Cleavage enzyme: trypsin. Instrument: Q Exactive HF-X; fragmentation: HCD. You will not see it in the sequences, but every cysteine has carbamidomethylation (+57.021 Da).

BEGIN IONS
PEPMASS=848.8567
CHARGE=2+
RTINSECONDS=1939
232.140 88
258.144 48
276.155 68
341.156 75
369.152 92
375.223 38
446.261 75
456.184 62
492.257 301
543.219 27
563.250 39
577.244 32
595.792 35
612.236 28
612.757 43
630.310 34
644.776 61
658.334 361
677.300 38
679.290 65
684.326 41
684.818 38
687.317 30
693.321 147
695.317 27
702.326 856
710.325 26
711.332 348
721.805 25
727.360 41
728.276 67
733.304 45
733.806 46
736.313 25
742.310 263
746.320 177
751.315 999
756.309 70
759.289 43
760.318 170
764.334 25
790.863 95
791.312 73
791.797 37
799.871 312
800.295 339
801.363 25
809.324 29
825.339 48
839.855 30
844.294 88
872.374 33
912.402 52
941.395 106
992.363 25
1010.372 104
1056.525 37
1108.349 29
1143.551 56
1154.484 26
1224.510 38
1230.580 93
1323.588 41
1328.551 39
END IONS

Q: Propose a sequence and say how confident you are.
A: SSGHSSSELS[Phospho]PDAVEK
P(correct): 0.99

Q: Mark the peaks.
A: 276.155 is y2; 375.223 is y3; 446.261 is y4; 658.334 is y6; 825.339 is y7; 1154.484 is y10; 1328.551 is y12; 369.152 is b4; 456.184 is b5; 543.219 is b6; 759.289 is b8; 872.374 is b9; 258.144 is y2-H2O; 727.360 is y7-H3PO4; 1056.525 is y10-H3PO4; 1143.551 is y11-H3PO4; 1230.580 is y12-H3PO4; 684.326 is y13-H3PO4(2+); 612.236 is b7-H2O; 941.395 is b10-H3PO4; 577.244 is b12-H3PO4(2+); 1224.510 is b13-H3PO4; 612.757 is b13-H3PO4(2+); 1323.588 is b14-H3PO4; 341.156 is a4; 799.871 is precursor-H3PO4(2+); 839.855 is precursor-H2O(2+)